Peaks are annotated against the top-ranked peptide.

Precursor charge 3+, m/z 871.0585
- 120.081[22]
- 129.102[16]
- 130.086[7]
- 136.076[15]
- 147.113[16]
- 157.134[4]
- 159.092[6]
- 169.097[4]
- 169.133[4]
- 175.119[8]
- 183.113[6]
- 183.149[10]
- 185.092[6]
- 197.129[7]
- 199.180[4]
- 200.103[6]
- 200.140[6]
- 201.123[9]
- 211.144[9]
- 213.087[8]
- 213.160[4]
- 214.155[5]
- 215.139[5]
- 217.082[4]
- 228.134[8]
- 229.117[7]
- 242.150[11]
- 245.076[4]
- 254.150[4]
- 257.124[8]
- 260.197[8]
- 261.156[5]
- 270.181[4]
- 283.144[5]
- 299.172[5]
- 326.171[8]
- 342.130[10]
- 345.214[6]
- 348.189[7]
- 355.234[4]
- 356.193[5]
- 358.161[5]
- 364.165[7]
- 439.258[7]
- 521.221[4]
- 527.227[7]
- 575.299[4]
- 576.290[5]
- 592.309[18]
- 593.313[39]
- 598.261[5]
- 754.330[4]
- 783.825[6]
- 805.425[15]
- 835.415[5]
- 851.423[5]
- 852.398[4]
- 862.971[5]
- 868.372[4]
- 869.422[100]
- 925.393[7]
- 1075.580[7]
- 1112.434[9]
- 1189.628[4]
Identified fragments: y1 +K = 147.113, y2 +I = 260.197, y6 = 754.330, y7 +N = 868.372, y9 +DE = 1112.434, y13²⁺ = 783.825, b2 +LD = 229.117, b3 +E = 358.161, b4 +Y = 521.221, y1-H2O = 129.102, y1-NH3 = 130.086, a2 = 201.123, Imm-Y = 136.076
Peptide: LDEYLNSPLPDEIDENSM[Dioxidation]EDIK (40%); alternatively other (60%)

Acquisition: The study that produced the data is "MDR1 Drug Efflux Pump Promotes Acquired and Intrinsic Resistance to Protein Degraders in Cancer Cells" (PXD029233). organism=Homo sapiens. Sample details: strain: SUM159; material: cancer cells; resistance: MZ1-resistant; extract: total proteome. Proteolytic enzyme: trypsin. Ions fragmented via HCD.